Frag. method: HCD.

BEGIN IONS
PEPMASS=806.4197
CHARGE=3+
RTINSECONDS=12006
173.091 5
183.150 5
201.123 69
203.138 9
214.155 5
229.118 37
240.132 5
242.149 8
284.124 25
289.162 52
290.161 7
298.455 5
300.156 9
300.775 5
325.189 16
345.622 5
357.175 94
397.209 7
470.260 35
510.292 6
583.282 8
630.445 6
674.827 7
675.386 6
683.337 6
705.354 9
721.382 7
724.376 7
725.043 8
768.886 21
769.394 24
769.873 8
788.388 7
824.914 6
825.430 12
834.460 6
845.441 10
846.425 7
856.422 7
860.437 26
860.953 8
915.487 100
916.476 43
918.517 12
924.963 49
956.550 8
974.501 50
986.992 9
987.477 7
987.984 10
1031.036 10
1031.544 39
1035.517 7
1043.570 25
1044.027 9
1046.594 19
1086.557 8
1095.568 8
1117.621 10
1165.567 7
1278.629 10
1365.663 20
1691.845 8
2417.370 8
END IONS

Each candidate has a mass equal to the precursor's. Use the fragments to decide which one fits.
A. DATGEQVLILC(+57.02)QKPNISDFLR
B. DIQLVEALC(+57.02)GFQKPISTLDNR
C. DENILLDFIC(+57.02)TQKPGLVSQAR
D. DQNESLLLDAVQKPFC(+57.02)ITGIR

Answer: B, DIQLVEALC(+57.02)GFQKPISTLDNR.

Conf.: 0.99
Explained peaks: 201.123: a2, 214.155: internal IQ-CO, 229.118: b2, 242.149: internal IQ, 289.162: y2, 300.156: internal VEA, 357.175: b3, 470.260: b4, 705.354: y6, 769.394: b7, 824.914: y14^2+, 860.437: y15^2+, 915.487: y8, 924.963: y16^2+, 974.501: y17^2+, 1031.036: y18^2+, 1043.570: y9, 1086.557: y19-NH3^2+